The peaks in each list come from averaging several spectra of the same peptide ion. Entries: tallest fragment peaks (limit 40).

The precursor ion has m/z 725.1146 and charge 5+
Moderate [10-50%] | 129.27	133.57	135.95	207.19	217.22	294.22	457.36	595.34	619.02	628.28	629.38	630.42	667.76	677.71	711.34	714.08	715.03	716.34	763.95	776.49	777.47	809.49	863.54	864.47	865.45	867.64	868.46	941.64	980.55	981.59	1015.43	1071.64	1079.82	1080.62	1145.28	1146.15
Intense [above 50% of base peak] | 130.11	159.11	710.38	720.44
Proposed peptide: HNDLDDVGNDTYHHTFFEMLGNWSFGDYFK 0.90
Modified residues: none
Matched intensity: 60%
Residues whose order the peaks leave open: H1-D5, G8-N9, D10-F16, F17-E18, L20-W23, G26-D27, F29-K30
Annotated peaks:
  294.22 y2
  457.36 y3
  629.38 y5
  776.49 y6
  863.54 y7
  595.34 b5
  710.38 b6
  809.49 b7
  980.55 b9
  941.64 b16^2
  628.28 b16^3
  1079.82 b18^2
  720.44 b18^3
  1145.28 b19^2
  763.95 b19^3
  129.27 y1-18
  159.11 imm. W
  777.47 y6 isotope
  864.47 y7 isotope

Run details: Source species: Zea mays. The method of fragmentation was HCD. Fragment tolerance: 0.5 m/z.